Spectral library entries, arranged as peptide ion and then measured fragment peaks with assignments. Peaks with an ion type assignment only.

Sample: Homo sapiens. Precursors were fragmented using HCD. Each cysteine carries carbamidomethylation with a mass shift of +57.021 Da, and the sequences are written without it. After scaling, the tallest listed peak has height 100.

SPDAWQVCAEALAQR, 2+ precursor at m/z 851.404
157.097[20] (a2)
159.091[24] (immonium W)
175.119[28] (y1)
185.091[23] (b2)
213.086[23] (internal PD)
282.108[14] (b3-H2O)
284.124[25] (internal PDA)
300.118[63] (b3)
315.144[10] (internal WQ)
343.160[19] (a4)
353.145[10] (b4-H2O)
371.156[58] (b4)
374.214[21] (y3)
529.241[29] (a5)
539.220[10] (b5-H2O)
557.233[26] (b5)
558.333[24] (y5)
685.295[19] (b6)
687.383[16] (y6)
758.413[29] (y7)
918.444[100] (y8)
1017.510[84] (y9)
1128.542[25] (y10-NH3)
1145.569[73] (y10)
1331.652[36] (y11)
Confidence: secure, 99%